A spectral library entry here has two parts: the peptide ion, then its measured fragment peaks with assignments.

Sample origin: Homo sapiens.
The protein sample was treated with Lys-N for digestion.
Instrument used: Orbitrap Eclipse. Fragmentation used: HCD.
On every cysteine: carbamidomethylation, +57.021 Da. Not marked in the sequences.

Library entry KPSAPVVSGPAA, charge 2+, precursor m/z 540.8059
120.0808 230;
129.1020 1000;
133.0429 152;
136.0756 909;
141.1026 157;
141.7421 98;
147.0761 182;
155.0812 190;
166.0538 277;
169.0971 233;
171.0771 145;
173.0907 113;
186.1234 134;
197.1274 99;
201.9298 93;
226.1189 131 (internal GPA);
226.1535 80 (b2);
229.0198 234;
229.0466 122;
242.1133 111 (internal SGP);
256.1288 80 (internal PSA);
258.1137 92;
258.1437 553 (y3);
287.1736 87;
292.1701 84;
299.1347 117;
313.1514 135 (internal SGPA);
315.1635 124 (y4);
338.2319 146;
370.2845 120;
374.7182 98 (b8-H2O^2);
384.2284 99 (b4);
391.2338 87;
394.7737 177;
402.1980 93 (y5);
403.2306 160 (b9-H2O^2);
469.2886 89;
483.2279 127;
511.2706 113;
529.2715 145;
532.2682 195;
543.2457 144;
580.3475 223 (b6);
589.2909 243;
590.3748 114;
613.3251 105;
614.2791 176;
648.3261 211;
679.4144 316 (b7);
690.3435 147;
703.4499 494;
713.3517 159;
766.4398 154 (b8);
786.3768 154;
787.3527 130;
796.4200 111;
804.3975 228;
823.4662 935 (b9)
How sure: very high

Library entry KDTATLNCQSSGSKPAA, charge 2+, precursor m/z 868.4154
129.1016 646;
140.9589 179;
169.0968 244 (internal PA);
195.0774 110;
216.1332 158 (a2);
229.0113 121;
229.0370 427;
244.1288 217 (b2);
258.1437 1000 (y3);
345.1773 116 (b3);
386.2382 151 (y4);
444.3481 123;
612.3315 138 (b6-H2O);
630.3453 191 (b6);
859.4158 233 (precursor-H2O^2);
859.9062 264 (precursor-NH3^2);
992.4256 158;
1106.4984 273 (y11);
1119.4907 131 (b10);
1219.5581 158 (y12);
1220.5405 140;
1263.6088 172;
1320.6294 145 (y13);
1350.5939 258 (b13);
1460.6327 157;
1478.6788 547 (b14);
1492.6986 170 (y15)
How sure: very high